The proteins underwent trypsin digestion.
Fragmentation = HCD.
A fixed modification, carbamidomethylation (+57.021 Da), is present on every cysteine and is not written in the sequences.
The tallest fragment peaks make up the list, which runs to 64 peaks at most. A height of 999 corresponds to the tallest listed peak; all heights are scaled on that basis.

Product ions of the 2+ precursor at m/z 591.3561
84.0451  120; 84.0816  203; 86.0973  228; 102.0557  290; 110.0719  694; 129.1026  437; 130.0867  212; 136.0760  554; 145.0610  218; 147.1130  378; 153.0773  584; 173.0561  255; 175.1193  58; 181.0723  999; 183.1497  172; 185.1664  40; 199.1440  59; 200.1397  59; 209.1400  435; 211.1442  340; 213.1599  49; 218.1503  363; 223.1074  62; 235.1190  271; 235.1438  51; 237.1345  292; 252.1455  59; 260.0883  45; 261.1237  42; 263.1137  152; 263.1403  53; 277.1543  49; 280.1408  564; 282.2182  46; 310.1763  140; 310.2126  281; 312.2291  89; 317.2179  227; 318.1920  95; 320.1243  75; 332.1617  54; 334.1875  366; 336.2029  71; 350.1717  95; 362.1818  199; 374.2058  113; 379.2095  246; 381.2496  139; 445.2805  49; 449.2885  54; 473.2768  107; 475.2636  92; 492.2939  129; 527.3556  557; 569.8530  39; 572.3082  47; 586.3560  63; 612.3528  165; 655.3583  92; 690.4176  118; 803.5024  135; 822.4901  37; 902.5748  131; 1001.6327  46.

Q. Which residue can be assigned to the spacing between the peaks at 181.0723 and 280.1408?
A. Gap of 99.0685 observed, consistent with residue mass 99.0684 for valine (V).

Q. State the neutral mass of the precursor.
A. 1180.698 Da; that is (m/z − 1.00728) times 2.

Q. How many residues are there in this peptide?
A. It contains 10 residues.

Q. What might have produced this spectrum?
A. [Carbamyl]-HVVLYPLVAK (near certain)

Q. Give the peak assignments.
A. 84.08 is imm K-17, 86.10 is imm L/I, 110.07 is imm H, 129.10 is y1-18, 130.09 is y1-17, 136.08 is imm Y, 147.11 is y1, 153.08 is a1, 181.07 is b1, 183.15 is internal-PL-28, 185.17 is internal-VL-28, 199.14 is internal-VV, 200.14 is y2-18, 211.14 is internal-PL, 213.16 is internal-VL, 218.15 is y2, 252.15 is a2, 261.12 is internal-YP, 277.15 is internal-LY, 280.14 is b2, 310.21 is internal-PLV, 312.23 is internal-VVL, 317.22 is y3, 374.21 is internal-LYP, 379.21 is b3, 381.25 is internal-PLVA, 473.28 is internal-VLYP, 492.29 is b4, 527.36 is y5, 655.36 is b5, 690.42 is y6, 803.50 is y7, 902.57 is y8, 1001.63 is y9

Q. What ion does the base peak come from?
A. m/z 181.0723 represents b1, namely the first residue (H), charge 1+.